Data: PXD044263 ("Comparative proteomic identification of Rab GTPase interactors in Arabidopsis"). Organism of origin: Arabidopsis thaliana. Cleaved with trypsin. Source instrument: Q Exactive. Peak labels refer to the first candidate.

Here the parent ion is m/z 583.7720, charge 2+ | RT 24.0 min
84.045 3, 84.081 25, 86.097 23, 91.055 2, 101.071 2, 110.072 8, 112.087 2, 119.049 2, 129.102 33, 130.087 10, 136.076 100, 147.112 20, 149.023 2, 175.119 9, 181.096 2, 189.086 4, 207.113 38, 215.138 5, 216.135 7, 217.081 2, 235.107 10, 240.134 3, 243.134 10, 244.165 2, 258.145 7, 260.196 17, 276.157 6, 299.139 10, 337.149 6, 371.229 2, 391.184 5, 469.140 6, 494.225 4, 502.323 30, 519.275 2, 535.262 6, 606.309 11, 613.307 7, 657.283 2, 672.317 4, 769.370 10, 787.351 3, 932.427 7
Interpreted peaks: y1 (147.11), y2 (276.16), y3 (391.18), y4 (519.28), y5 (606.31), y6 (769.37), y7 (932.43), b2 (235.11), y1-H2O (129.10), y1-NH3 (130.09), y2-H2O (258.15), a2 (207.11), SK internal (216.14), YSKD internal (494.23), immonium E-H2O (84.05), immonium K-NH3 (84.08), immonium Y (136.08)
Match: AYYYSKDEK - 99%
Mods: none | Mass error: +0.3 ppm | Cleavages seen: 7 of 8 | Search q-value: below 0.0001